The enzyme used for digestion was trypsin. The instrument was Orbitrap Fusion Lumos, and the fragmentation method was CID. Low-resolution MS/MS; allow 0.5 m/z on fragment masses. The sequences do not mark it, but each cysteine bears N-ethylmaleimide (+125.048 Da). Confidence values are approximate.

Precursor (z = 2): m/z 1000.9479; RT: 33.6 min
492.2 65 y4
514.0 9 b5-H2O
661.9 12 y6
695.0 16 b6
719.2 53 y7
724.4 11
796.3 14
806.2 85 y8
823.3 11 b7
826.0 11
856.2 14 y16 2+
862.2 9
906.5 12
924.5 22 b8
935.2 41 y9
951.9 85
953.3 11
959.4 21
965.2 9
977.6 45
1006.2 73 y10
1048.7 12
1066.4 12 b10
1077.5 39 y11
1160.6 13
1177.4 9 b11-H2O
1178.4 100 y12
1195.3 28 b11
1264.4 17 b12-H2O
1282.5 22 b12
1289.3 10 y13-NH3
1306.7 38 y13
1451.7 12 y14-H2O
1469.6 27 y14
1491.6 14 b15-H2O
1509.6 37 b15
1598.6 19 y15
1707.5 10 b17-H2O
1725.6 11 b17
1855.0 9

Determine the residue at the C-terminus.
Lysine (K).

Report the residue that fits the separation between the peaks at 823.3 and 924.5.
The residue matching the gap of 101.2 is threonine (T), residue mass 101.0.

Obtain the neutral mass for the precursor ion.
Result 1999.881 Da; calc: (m/z − 1.00728) × 2.

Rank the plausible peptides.
SDSIEYQTAAESGAVSEEK
ID confidence: high

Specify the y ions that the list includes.
y4, y6, y7, y8, y9, y10, y11, y12, y13, y14, y15 and y16.

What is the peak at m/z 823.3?
For m/z 823.3, the assignment is b7: the first 7 residues (SDSIEYQ), charge 1+.

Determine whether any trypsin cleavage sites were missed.
There are none.

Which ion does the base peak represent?
m/z 1178.4 is due to y12, that is, the last 12 residues (TAAESGAVSEEK), charge 1+.